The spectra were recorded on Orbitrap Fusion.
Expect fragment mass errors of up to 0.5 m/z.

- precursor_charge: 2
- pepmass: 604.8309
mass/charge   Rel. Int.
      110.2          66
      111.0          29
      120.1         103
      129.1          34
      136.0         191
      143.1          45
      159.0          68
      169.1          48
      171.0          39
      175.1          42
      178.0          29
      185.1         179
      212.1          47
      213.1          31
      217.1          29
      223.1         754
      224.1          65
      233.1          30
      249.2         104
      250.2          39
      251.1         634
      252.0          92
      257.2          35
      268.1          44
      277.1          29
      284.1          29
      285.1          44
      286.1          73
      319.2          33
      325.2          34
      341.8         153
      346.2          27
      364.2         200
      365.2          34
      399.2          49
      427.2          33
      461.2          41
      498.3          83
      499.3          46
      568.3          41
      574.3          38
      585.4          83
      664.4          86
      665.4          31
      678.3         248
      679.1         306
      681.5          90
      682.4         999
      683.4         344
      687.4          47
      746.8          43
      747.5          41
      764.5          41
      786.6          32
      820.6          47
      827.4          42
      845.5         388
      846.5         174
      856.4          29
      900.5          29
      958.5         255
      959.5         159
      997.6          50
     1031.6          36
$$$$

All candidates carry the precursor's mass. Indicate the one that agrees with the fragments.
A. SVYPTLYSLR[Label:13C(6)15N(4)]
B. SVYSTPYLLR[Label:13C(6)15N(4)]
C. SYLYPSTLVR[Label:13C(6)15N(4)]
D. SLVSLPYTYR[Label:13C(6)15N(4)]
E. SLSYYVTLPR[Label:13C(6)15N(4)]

SYLYPSTLVR[Label:13C(6)15N(4)] (C). Matches (b and y ions) = 1 for A, 2 for B, 10 for C, 1 for D and 2 for E.

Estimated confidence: very strong, 99%
Peak identities:
- 136.0: imm Y
- 185.1: y1
- 223.1: a2
- 233.1: b2-H2O
- 251.1: b2
- 341.8: y6++
- 346.2: b3-H2O
- 364.2: b3
- 365.2: b3 M+1
- 498.3: y4
- 568.3: y5-NH3
- 585.4: y5
- 664.4: y6-H2O
- 682.4: y6
- 683.4: y6 M+1
- 827.4: y7-H2O
- 845.5: y7
- 846.5: y7 M+1
- 958.5: y8
- 959.5: y8 M+1